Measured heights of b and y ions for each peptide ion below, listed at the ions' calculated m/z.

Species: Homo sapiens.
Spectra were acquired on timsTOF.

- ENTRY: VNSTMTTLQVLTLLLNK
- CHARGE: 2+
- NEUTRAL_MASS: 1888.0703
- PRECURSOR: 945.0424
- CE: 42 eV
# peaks
1675.966; 378 = y15
1356.846; 432 = y12
1255.798; 495 = y11
1188.629; 468 = b11
1154.751; 432 = y10
1075.545; 369 = b10
1041.667; 648 = y9
913.608; 504 = y8
848.418; 693 = b8
814.540; 306 = y7
735.334; 612 = b7
701.456; 468 = y6
634.286; 999 = b6
600.408; 405 = y5
533.239; 756 = b5
487.324; 450 = y4
374.240; 936 = y3
261.156; 909 = y2
END

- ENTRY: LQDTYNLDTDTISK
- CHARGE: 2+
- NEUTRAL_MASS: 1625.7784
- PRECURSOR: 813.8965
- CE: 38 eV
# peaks
1393.648; 193 = b12
1385.643; 398 = y12
1280.564; 146 = b11
1270.616; 215 = y11
1169.568; 318 = y10
1064.490; 156 = b9
1006.505; 510 = y9
963.442; 261 = b8
892.462; 324 = y8
848.415; 72 = b7
779.378; 174 = y7
735.331; 221 = b6
664.351; 436 = y6
621.288; 299 = b5
563.304; 143 = y5
458.225; 999 = b4
448.277; 96 = y4
357.177; 915 = b3
347.229; 202 = y3
242.150; 794 = b2
234.145; 180 = y2
END

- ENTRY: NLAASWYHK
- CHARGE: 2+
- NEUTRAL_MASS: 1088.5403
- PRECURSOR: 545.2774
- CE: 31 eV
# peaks
975.505; 124 = y8
943.442; 124 = b8
862.421; 999 = y7
806.383; 98 = b7
791.383; 472 = y6
720.346; 599 = y5
643.320; 59 = b6
633.314; 181 = y4
457.241; 147 = b5
447.235; 243 = y3
370.208; 261 = b4
299.171; 173 = b3
284.172; 782 = y2
228.134; 465 = b2
END

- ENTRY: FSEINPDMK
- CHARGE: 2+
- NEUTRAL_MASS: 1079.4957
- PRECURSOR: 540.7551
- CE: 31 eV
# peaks
934.398; 496 = b8
933.435; 999 = y8
846.403; 836 = y7
803.357; 326 = b7
717.360; 781 = y6
604.276; 965 = y5
490.233; 802 = y4
477.234; 612 = b4
393.180; 272 = y3
364.150; 714 = b3
278.153; 285 = y2
235.108; 673 = b2
END

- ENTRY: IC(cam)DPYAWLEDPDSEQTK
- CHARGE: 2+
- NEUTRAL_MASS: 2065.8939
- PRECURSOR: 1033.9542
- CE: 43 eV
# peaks
1678.760; 288 = y14
1360.588; 204 = b11
1347.606; 251 = y11
1263.535; 241 = b10
1161.527; 999 = y10
1148.508; 178 = b9
1048.443; 439 = y9
1019.466; 324 = b8
919.400; 895 = y8
906.381; 601 = b7
804.373; 743 = y7
720.302; 685 = b6
649.265; 544 = b5
592.294; 523 = y5
505.262; 748 = y4
486.202; 544 = b4
389.149; 790 = b3
376.219; 141 = y3
274.122; 366 = b2
END

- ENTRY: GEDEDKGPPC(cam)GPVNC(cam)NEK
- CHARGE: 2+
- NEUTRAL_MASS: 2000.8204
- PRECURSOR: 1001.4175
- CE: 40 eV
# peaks
1271.551; 453 = y11
1085.420; 423 = b10
917.415; 607 = y8
731.284; 999 = b7
674.263; 476 = b6
664.272; 269 = y5
END